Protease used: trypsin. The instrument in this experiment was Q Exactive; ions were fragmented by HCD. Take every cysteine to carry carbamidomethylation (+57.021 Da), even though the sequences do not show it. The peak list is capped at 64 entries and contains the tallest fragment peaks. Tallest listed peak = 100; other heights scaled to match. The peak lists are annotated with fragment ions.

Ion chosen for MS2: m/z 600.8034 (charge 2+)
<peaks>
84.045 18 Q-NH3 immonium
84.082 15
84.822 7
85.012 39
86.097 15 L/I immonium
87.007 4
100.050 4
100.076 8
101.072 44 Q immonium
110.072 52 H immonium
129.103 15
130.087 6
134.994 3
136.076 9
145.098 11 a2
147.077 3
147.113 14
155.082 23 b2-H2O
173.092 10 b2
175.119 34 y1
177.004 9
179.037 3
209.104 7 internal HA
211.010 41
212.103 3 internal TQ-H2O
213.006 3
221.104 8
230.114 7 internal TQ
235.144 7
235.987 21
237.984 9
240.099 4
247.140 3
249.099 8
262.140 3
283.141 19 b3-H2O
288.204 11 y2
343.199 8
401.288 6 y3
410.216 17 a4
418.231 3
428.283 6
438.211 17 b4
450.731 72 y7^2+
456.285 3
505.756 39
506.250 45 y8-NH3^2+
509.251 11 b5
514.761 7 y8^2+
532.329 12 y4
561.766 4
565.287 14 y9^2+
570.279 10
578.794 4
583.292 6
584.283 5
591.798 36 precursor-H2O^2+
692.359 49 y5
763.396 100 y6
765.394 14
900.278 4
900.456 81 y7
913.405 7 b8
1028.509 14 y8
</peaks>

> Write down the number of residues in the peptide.
Residues: 10.

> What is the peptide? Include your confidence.
ATQHACMLLR
Reliability: 0.99
Also possible: -

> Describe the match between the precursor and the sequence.
The deviation from the calculated m/z of 600.8024 is +1.6 ppm.

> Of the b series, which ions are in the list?
b2, b4, b5 and b8.